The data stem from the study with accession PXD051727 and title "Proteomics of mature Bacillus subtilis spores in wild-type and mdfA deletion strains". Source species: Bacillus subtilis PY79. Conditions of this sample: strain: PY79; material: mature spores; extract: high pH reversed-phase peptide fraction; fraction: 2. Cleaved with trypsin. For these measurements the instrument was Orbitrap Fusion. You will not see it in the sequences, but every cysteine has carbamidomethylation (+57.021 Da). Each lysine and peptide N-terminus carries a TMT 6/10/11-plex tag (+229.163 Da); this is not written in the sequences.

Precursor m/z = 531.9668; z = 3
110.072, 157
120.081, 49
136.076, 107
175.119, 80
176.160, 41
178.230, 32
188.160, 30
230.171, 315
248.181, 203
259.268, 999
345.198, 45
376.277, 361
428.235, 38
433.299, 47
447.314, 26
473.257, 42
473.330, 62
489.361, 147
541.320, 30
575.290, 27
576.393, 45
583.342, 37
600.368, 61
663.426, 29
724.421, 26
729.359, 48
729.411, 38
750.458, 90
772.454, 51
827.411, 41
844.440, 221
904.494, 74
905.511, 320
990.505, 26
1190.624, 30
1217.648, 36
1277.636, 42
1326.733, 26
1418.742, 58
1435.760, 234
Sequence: VRDEN(deam)SSSLK, very high, 99%
Modifications: deamidation on N5; Explained intensity: 32%; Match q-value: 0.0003; Precursor neutral mass: 1592.879 Da; Residues whose order the peaks leave open: V1-D3
Marked peaks: 230.171 = intact tag; 376.277 = y1; 489.361 = y2; 576.393 = y3; 583.342 = b3-NH3; 600.368 = b3; 663.426 = y4; 729.411 = b4; 750.458 = y5; 827.411 = b5-NH3; 844.440 = b5